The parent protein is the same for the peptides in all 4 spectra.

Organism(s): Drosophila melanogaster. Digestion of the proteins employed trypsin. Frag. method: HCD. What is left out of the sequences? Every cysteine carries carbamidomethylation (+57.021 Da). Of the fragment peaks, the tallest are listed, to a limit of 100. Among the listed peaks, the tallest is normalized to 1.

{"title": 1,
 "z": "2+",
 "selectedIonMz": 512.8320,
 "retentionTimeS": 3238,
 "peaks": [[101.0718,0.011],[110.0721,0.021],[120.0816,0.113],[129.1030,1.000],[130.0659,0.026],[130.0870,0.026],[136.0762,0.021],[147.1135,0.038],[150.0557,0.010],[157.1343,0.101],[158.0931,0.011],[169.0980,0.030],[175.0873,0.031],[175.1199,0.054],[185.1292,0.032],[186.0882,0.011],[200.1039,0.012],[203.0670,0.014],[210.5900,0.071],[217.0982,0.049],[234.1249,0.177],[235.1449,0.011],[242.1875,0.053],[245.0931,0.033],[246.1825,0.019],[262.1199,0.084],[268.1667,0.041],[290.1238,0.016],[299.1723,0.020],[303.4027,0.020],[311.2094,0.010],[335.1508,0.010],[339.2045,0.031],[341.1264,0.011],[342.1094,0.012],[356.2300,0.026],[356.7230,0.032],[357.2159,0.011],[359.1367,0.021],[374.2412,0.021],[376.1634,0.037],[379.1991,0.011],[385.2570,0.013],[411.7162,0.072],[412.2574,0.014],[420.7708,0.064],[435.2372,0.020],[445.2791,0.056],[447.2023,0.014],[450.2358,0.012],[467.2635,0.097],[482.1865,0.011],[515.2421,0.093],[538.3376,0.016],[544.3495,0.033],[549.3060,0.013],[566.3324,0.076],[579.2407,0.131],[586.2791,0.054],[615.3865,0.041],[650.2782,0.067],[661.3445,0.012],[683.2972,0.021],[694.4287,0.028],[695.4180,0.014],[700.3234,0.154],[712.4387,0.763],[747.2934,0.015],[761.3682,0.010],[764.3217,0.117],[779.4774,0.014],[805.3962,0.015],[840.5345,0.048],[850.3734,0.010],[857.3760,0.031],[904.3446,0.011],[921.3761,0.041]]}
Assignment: ALKPAVAQVK
Estimated confidence: 99%
Runners-up: none close
Labelled peaks:
- 101.0718: immonium Q
- 129.1030: y1-H2O
- 130.0870: y1-NH3
- 147.1135: y1
- 157.1343: a2
- 185.1292: b2
- 246.1825: y2
- 268.1667: int PAV
- 299.1723: int VAQ
- 339.2045: int PAVA
- 356.2300: y3-H2O
- 356.7230: y7^2
- 357.2159: y3-NH3
- 374.2412: y3
- 412.2574: y8-NH3^2
- 420.7708: y8^2
- 445.2791: y4
- 467.2635: int PAVAQ
- 544.3495: y5
- 566.3324: int PAVAQV
- 615.3865: y6
- 695.4180: y7-NH3
- 712.4387: y7
- 779.4774: b8
- 840.5345: y8

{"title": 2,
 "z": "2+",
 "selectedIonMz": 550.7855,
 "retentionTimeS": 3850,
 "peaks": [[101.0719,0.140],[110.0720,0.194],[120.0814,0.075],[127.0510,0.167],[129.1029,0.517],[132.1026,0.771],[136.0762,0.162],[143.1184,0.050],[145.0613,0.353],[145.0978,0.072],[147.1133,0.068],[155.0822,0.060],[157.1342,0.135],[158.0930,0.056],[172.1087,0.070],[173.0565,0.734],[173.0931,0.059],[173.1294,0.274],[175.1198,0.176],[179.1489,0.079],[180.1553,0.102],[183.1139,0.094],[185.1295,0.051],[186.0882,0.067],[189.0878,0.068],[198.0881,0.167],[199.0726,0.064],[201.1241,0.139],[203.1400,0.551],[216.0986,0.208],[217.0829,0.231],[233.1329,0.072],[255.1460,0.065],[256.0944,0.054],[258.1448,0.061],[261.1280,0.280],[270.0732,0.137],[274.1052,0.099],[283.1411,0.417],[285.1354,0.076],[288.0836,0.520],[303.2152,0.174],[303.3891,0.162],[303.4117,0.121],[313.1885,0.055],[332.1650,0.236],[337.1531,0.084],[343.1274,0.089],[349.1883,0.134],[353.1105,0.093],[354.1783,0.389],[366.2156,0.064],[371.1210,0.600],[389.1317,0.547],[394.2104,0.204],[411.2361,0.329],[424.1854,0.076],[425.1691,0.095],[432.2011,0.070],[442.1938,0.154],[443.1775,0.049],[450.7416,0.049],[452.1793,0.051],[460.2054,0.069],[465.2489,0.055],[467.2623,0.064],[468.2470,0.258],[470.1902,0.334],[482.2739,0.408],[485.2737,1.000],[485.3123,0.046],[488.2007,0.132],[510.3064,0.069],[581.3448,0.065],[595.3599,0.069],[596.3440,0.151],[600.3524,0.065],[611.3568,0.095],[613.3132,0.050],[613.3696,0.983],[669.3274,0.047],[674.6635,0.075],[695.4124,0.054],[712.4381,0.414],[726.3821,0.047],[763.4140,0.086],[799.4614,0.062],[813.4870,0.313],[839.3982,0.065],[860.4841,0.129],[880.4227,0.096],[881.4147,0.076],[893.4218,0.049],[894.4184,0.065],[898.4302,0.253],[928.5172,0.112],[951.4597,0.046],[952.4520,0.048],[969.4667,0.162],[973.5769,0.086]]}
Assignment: DGDTVKPGQAL
Estimated confidence: 99%
Runners-up: none close
Labelled peaks:
- 101.0719: immonium Q
- 132.1026: y1
- 145.0613: a2
- 155.0822: int PG
- 158.0930: int GQ-CO
- 173.0565: b2
- 173.1294: int TV-CO
- 183.1139: int TV-H2O
- 185.1295: y2-H2O
- 186.0882: int GQ
- 189.0878: int DT-CO
- 199.0726: int DT-H2O
- 201.1241: int TV
- 203.1400: y2
- 217.0829: int DT
- 256.0944: int GDT-H2O
- 270.0732: b3-H2O
- 274.1052: int GDT
- 283.1411: int PGQ
- 288.0836: b3
- 313.1885: y3-H2O
- 354.1783: int PGQA
- 371.1210: b4-H2O
- 389.1317: b4
- 411.2361: int KPGQ
- 460.2054: a5
- 468.2470: y5-NH3
- 470.1902: b5-H2O
- 485.2737: y5
- 488.2007: b5
- 596.3440: y6-NH3
- 613.3696: y6
- 695.4124: y7-NH3
- 712.4381: y7
- 813.4870: y8
- 880.4227: b9-H2O
- 898.4302: b9
- 928.5172: y9
- 951.4597: b10-H2O
- 969.4667: b10

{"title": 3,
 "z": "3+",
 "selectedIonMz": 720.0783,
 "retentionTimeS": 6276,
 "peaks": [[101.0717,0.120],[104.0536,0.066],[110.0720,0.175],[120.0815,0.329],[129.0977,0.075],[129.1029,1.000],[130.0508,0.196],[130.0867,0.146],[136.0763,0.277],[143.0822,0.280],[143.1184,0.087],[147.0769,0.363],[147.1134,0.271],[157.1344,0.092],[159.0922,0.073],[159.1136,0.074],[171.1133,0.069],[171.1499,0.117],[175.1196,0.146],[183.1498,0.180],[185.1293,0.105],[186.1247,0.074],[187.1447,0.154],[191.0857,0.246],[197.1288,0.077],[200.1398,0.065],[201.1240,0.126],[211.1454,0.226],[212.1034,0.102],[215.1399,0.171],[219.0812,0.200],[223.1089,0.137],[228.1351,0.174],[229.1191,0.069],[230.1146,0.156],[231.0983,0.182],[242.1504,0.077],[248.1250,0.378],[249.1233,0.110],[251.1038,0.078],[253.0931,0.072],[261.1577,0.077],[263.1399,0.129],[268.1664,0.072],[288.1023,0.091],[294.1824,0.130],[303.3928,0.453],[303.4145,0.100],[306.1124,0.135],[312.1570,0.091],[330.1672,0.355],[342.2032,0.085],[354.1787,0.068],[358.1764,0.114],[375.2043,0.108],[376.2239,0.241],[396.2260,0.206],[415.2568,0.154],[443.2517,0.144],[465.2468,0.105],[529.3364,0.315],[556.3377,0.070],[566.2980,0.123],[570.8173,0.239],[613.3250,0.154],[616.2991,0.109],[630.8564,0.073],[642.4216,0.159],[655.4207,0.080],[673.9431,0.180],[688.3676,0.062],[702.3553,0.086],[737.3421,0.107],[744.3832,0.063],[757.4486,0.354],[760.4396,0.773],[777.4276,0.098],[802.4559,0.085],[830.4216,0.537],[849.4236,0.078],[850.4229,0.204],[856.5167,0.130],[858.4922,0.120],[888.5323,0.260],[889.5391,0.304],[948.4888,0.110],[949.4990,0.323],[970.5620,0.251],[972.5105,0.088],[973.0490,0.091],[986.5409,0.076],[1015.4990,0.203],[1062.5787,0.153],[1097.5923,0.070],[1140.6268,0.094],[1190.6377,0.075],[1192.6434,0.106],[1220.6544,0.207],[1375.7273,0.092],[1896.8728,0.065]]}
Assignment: LTDILVKDGDTVKPGQALFK
Estimated confidence: 99%
Runners-up: none close
Labelled peaks:
- 101.0717: immonium Q
- 120.0815: immonium F
- 129.1029: y1-H2O
- 130.0867: y1-NH3
- 147.1134: y1
- 187.1447: a2
- 197.1288: b2-H2O
- 215.1399: b2
- 294.1824: y2
- 312.1570: b3-H2O
- 330.1672: b3
- 342.2032: int DIL
- 354.1787: int PGQA
- 415.2568: a4
- 443.2517: b4
- 556.3377: b5
- 630.8564: y12^2
- 688.3676: y13^2
- 760.4396: y7
- 858.4922: y16^2
- 888.5323: y8
- 1375.7273: y13

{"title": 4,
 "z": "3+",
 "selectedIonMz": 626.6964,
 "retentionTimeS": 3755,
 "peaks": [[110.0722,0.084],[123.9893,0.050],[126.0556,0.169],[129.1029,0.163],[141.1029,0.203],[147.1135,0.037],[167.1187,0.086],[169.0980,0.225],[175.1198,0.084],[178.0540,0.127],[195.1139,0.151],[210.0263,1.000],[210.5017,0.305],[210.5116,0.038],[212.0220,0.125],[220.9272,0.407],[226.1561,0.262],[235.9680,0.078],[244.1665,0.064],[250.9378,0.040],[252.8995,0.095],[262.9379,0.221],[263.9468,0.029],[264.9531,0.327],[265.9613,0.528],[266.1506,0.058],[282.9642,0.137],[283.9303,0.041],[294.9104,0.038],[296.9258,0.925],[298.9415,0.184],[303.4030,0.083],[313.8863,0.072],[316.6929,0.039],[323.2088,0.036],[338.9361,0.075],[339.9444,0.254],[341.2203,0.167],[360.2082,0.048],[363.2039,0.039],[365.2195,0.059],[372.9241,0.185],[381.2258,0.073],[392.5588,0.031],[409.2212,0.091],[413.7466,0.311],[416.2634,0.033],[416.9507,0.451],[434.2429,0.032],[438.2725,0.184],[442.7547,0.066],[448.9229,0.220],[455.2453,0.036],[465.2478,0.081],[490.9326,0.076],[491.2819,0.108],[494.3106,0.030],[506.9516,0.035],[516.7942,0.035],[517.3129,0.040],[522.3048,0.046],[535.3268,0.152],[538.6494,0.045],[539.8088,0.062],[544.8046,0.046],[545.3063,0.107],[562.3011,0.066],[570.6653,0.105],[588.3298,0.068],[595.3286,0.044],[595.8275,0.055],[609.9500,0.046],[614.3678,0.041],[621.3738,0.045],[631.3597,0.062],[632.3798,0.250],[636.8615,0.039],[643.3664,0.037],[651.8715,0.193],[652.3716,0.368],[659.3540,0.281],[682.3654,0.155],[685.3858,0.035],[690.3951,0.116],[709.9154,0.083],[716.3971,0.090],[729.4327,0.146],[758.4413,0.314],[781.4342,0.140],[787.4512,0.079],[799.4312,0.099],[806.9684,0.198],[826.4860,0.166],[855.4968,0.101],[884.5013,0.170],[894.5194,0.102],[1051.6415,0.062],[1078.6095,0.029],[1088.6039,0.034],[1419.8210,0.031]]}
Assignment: PAPPPPAAGAPKPPPPPPPK
Estimated confidence: 99%
Runners-up: none close
Labelled peaks:
- 129.1029: y1-H2O
- 141.1029: a2
- 147.1135: y1
- 169.0980: b2
- 226.1561: y2-H2O
- 244.1665: y2
- 266.1506: b3
- 316.6929: y6^2
- 323.2088: y3-H2O
- 341.2203: y3
- 363.2039: b4
- 365.2195: y7^2
- 413.7466: y8^2
- 434.2429: int PPPAA
- 438.2725: y4
- 465.2478: int PPAAGA
- 517.3129: int PKPPP
- 535.3268: y5
- 570.6653: y18^3
- 614.3678: int PKPPPP
- 632.3798: y6
- 709.9154: y15^2
- 729.4327: y7
- 758.4413: y16^2
- 806.9684: y17^2
- 826.4860: y8
- 855.4968: y18^2
- 1051.6415: y10

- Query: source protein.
  Dihydrolipoyllysine-residue succinyltransferase component of 2-oxoglutarate dehydrogenase complex, mitochondrial (Dlst, Q9VGQ1).

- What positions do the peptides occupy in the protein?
  LTDILVKDGDTVKPGQALFK (129-148), DGDTVKPGQAL (136-146), PAPPPPAAGAPKPPPPPPPK (182-201), ALKPAVAQVK (214-223).

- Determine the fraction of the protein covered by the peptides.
  50 of its 468 residues (11%).